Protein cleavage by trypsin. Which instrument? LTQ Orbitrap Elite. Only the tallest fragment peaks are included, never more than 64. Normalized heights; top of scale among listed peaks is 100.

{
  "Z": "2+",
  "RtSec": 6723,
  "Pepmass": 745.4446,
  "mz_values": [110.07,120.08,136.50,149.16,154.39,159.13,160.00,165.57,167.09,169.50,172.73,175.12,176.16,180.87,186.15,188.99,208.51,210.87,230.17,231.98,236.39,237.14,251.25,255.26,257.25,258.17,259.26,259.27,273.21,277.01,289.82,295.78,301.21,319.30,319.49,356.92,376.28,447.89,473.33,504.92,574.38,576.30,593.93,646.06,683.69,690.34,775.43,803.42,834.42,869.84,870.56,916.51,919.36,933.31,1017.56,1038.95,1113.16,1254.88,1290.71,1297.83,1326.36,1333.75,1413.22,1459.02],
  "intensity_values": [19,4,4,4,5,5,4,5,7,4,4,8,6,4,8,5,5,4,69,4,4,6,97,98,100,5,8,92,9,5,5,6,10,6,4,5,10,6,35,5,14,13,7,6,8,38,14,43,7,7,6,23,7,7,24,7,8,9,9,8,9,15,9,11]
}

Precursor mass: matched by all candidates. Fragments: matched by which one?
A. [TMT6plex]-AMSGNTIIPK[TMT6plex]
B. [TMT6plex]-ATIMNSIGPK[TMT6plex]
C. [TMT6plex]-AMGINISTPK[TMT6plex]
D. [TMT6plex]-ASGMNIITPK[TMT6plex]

Candidate D, [TMT6plex]-ASGMNIITPK[TMT6plex].

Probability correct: 99%
Labelled peaks:
y1: 376.28
y2: 473.33
y3: 574.38
b1: 301.21
b4: 576.30
b5: 690.34
b6: 803.42
b7: 916.51
b8: 1017.56
a1: 273.21
a6: 775.43
whole tag: 230.17